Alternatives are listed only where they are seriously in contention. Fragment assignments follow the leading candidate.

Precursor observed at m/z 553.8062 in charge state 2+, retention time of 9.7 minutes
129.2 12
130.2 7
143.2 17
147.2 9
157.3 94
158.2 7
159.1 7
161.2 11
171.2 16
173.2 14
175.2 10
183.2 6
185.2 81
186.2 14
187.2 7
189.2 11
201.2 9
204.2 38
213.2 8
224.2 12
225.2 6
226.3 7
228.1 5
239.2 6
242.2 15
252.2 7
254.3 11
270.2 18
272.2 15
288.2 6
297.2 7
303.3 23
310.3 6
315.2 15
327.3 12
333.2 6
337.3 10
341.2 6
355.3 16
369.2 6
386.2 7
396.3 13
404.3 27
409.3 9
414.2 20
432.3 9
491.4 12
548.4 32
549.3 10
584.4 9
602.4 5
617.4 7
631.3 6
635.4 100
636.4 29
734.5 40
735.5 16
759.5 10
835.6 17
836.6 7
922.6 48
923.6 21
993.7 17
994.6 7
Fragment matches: {"635.4": "y7", "157.3": "a2", "185.2": "b2", "922.6": "y10", "734.5": "y8", "204.2": "y2", "548.4": "y6", "636.4": "y7 isotope", "404.3": "y4", "303.3": "y3", "923.6": "y10 isotope", "835.6": "y9", "993.7": "y11", "355.3": "b4-H2O", "735.5": "y8 isotope", "272.2": "b3", "129.2": "y1-H2O", "491.4": "y5", "254.3": "b3-H2O", "549.3": "y6 isotope", "147.2": "y1", "994.6": "y11 isotope", "836.6": "y9 isotope", "617.4": "y7-H2O"}
Peptide candidates:
1) LASTVSGSTVGK: secure, 99%
Formula: C46H83N13O18; Theoretical neutral mass: 1105.5979 Da; Precursor error: -0.1 ppm; Explained intensity: 65%; Protein's organism: Apis mellifera; Observed mass: 1105.598 Da

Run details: Organism(s): Apis mellifera. Sample conditions: material: hemocytes; extract: cell-surface tryptic shaving peptides. The digesting enzyme was trypsin. Fragmentation was carried out by HCD, with Orbitrap Exploris 240 as the instrument. Fragment tolerance: 0.5 m/z.